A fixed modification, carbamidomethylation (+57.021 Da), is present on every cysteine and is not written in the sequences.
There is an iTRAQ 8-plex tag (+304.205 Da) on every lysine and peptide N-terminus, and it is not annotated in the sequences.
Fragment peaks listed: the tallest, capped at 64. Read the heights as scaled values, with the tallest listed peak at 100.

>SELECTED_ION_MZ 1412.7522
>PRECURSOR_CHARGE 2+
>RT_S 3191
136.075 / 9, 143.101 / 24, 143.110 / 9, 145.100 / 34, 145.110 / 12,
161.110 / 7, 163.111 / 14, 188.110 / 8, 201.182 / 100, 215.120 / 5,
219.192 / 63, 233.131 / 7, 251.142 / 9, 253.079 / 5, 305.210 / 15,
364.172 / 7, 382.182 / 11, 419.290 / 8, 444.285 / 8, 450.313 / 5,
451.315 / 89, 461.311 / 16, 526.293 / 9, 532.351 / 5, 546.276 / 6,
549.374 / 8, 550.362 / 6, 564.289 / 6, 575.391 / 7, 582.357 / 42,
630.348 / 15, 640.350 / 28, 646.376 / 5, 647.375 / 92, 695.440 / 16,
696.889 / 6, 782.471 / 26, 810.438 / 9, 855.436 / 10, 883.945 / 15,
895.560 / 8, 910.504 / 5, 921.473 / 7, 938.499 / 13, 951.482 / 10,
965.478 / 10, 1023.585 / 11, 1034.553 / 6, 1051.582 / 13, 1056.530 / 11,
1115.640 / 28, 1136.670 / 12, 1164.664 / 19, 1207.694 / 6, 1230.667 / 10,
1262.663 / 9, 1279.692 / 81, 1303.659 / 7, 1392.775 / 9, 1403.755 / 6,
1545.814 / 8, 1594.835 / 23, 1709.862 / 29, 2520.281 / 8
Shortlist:
1. RADYQLIDISDDGYLSLMK 99%
Mods: only the fixed ones
Formula: C111[13C]14H202N30[15N]2O39S
Share of listed intensity explained: 61%
Bonds covered: 17 of 18
Protein: Eukaryotic translation initiation factor 5A (C7M84_016357, M9WSX9)
Position in protein: 88-106
Organism: Penaeus vannamei
Measured neutral mass: 2823.490 Da
Order taken from the database: S10-D11
Fragment annotation: 451.315 -> y1, 582.357 -> y2, 695.440 -> y3, 782.471 -> y4, 895.560 -> y5, 1115.640 -> y7, 1230.667 -> y8, 1545.814 -> y11, 461.311 -> b1, 532.351 -> b2, 647.375 -> b3, 810.438 -> b4, 938.499 -> b5, 1051.582 -> b6, 1164.664 -> b7, 1279.692 -> b8, 1392.775 -> b9, 696.889 -> b9(2+), 1594.835 -> b11, 1709.862 -> b12, 855.436 -> b12(2+), 883.945 -> b13(2+), 965.478 -> b14(2+), 630.348 -> b3-NH3, 921.473 -> b5-NH3, 1034.553 -> b6-NH3, 1262.663 -> b8-NH3, 1056.530 -> b16-H2O(2+), 910.504 -> a5, 1023.585 -> a6, 1136.670 -> a7, 1403.755 -> precursor-H2O(2+), 136.075 -> imm. Y, 305.210 -> intact tag

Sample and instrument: Organism of origin: Penaeus vannamei. Sample conditions: material: hepatopancreas; treatment: white spot syndrome virus infection; time: 12 h post infection. The enzyme used for digestion was trypsin. Acquired on Q Exactive HF.